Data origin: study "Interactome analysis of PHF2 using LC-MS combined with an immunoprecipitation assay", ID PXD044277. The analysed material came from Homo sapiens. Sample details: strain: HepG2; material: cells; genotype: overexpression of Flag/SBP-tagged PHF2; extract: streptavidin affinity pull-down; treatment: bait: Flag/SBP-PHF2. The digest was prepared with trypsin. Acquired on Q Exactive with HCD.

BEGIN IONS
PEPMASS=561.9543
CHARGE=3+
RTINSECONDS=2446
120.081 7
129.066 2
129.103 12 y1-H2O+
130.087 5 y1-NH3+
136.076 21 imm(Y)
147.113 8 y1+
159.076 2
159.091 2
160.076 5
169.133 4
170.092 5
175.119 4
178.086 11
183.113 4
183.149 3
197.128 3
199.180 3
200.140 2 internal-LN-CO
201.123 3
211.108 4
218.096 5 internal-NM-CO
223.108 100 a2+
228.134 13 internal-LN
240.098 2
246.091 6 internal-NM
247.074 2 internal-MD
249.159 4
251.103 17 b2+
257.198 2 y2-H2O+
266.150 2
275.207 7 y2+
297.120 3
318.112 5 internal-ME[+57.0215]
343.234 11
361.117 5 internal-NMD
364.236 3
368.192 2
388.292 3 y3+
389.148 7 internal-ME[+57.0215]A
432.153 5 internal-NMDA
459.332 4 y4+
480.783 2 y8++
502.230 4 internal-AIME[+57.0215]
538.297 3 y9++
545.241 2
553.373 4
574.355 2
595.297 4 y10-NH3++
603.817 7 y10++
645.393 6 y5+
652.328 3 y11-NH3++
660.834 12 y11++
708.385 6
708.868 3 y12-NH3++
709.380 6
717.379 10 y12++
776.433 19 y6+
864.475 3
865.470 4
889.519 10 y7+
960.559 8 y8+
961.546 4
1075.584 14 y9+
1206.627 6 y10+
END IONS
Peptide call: SYLNMDAIME[+57.0215]AIKK
Confidence in the match: 0.90
Competing matches: none found
Modified residues: carbamidomethylation on E10; Calculated monoisotopic mass: 1682.8372 Da; Matched intensity: 74%; Cleavages seen: 12 of 13; Protein match: Propionyl-CoA carboxylase alpha chain, mitochondrial (PCCA, P05165); Protein positions: 120-133; Species: Homo sapiens; Residues the ladder does not order: S1-Y2